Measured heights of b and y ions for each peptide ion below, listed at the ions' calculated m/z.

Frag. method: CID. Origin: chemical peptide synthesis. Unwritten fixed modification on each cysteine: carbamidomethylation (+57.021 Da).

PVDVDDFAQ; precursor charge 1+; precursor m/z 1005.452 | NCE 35
312.155 [0.13] = b3, 365.182 [0.02] = y3, 411.224 [0.11] = b4, 480.209 [0.07] = y4, 526.251 [0.55] = b5
595.236 [0.24] = y5, 641.278 [0.48] = b6, 694.304 [0.14] = y6, 788.346 [0.53] = b7, 809.331 [0.13] = y7
859.383 [1.00] = b8, 908.400 [0.02] = y8

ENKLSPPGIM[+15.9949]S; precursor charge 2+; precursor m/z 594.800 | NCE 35
253.085 [0.04] = y2, 372.188 [0.01] = b3, 423.191 [0.02] = y4, 468.761 [0.02] = b9²⁺, 485.272 [0.06] = b4
520.244 [0.07] = y5, 530.279 [0.01] = y10²⁺, 542.279 [0.10] = b10²⁺, 572.304 [0.37] = b5, 617.296 [1.00] = y6
669.357 [0.02] = b6, 704.328 [0.10] = y7, 817.412 [0.03] = y8, 936.515 [0.04] = b9, 945.507 [0.02] = y9

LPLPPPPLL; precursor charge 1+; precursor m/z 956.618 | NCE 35
342.239 [0.01] = y3, 421.281 [0.02] = b4, 439.292 [0.25] = y4, 536.344 [0.28] = y5, 615.386 [0.02] = b6
633.397 [1.00] = y6, 746.481 [0.10] = y7, 825.523 [0.05] = b8

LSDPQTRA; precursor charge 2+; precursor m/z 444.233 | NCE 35
201.123 [0.33] = b2, 238.135 [0.01] = y4²⁺, 246.156 [0.06] = y2, 286.661 [0.29] = y5²⁺, 316.150 [0.33] = b3
344.175 [0.52] = y6²⁺, 347.204 [0.08] = y3, 387.691 [0.05] = y7²⁺, 399.709 [0.45] = b7²⁺, 413.203 [0.07] = b4
475.262 [0.07] = y4, 541.262 [0.06] = b5, 572.315 [1.00] = y5, 642.309 [0.04] = b6, 687.342 [0.81] = y6
774.374 [0.19] = y7

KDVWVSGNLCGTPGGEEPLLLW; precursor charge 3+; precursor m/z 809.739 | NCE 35
318.181 [0.03] = y2, 628.345 [0.03] = b5, 641.402 [0.02] = y5, 659.316 [0.04] = b12²⁺, 707.843 [0.07] = b13²⁺
715.377 [0.02] = b6, 736.354 [0.02] = b14²⁺, 764.864 [0.01] = b15²⁺, 770.445 [0.01] = y6, 772.399 [0.01] = b7
829.386 [0.01] = b16²⁺, 893.907 [0.03] = b17²⁺, 998.975 [0.04] = b19²⁺, 999.526 [0.05] = b9, 1055.517 [0.31] = b20²⁺
1110.583 [0.05] = y10, 1112.059 [1.00] = b21²⁺, 1268.652 [0.01] = y12

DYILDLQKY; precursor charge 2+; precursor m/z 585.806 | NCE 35
182.081 [0.24] = y1, 279.098 [0.59] = b2, 310.176 [0.28] = y2, 392.182 [0.69] = b3, 438.235 [0.14] = y3
446.761 [0.14] = y7²⁺, 495.269 [0.31] = b8²⁺, 505.266 [0.31] = b4, 528.292 [0.07] = y8²⁺, 551.319 [0.17] = y4
620.293 [0.17] = b5, 666.346 [0.55] = y5, 733.377 [0.31] = b6, 779.430 [1.00] = y6, 861.435 [0.52] = b7
892.514 [0.59] = y7, 989.530 [0.76] = b8

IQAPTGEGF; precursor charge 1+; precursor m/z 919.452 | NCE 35
409.172 [0.01] = y4, 510.219 [0.02] = y5, 511.287 [0.02] = b5, 568.309 [0.04] = b6, 607.272 [1.00] = y6
678.309 [0.80] = y7, 697.352 [0.33] = b7, 754.373 [0.10] = b8, 806.368 [0.02] = y8

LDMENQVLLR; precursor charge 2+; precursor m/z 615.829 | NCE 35
175.119 [0.05] = y1, 229.118 [0.07] = b2, 288.203 [0.39] = y2, 360.159 [0.07] = b3, 401.287 [0.63] = y3
489.201 [0.15] = b4, 500.355 [0.37] = y4, 501.774 [1.00] = y8²⁺, 559.287 [0.07] = y9²⁺, 603.244 [0.08] = b5
628.414 [0.19] = y5, 731.303 [0.14] = b6, 742.457 [0.58] = y6, 830.371 [0.25] = b7, 871.500 [0.36] = y7
943.455 [0.24] = b8, 1002.540 [0.28] = y8, 1056.539 [0.25] = b9, 1117.567 [0.07] = y9